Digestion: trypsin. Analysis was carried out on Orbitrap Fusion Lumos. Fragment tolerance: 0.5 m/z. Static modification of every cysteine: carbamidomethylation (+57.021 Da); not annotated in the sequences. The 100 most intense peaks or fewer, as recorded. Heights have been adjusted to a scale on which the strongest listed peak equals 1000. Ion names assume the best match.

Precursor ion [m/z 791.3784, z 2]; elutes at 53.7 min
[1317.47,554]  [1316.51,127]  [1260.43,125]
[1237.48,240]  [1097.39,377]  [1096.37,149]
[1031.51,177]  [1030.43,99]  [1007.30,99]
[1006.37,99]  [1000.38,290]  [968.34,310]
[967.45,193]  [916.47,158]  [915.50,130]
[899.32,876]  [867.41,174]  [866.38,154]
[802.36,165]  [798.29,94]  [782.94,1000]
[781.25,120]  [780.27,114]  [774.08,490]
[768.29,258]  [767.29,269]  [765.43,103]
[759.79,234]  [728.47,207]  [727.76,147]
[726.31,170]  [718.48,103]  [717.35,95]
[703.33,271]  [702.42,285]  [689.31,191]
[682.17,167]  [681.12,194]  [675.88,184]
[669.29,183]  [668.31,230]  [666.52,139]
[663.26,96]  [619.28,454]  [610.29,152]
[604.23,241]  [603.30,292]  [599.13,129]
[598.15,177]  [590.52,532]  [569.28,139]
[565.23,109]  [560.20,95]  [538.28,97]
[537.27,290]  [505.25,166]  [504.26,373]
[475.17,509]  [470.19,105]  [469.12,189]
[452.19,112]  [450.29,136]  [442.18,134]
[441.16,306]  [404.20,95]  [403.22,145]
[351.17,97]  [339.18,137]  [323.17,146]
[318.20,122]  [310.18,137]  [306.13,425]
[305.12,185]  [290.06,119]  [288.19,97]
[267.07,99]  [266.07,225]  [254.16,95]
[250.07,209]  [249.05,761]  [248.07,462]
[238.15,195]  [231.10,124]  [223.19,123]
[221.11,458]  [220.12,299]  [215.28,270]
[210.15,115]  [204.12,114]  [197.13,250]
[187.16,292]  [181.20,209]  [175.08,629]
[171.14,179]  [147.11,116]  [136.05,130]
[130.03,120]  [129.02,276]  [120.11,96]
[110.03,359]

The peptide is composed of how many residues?
It contains 14 residues.

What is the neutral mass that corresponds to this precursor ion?
(m/z − 1.00728) × 2 = 1580.742 Da.

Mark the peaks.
{"249.05": "b2-NH3+", "175.08": "y1+", "248.07": "b2-H2O+", "306.13": "b3-NH3+", "110.03": "immonium H", "537.27": "y5+", "767.29": "y7+", "668.31": "y6+", "266.07": "b2+", "238.15": "a2+", "967.45": "y9+", "469.12": "b4-NH3+", "305.12": "b3-H2O+ or y2-NH3+", "598.15": "b5-NH3+", "866.38": "y8+", "1096.37": "y10+", "323.17": "b3+", "136.05": "immonium Y", "1316.51": "y12+", "1260.43": "b12+", "538.28": "y5+ isotope", "120.11": "immonium F", "798.29": "b7-NH3+"}

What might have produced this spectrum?
- QHGYETVVMGASFR (confidence 99%)

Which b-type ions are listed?
b2, b3 and b12.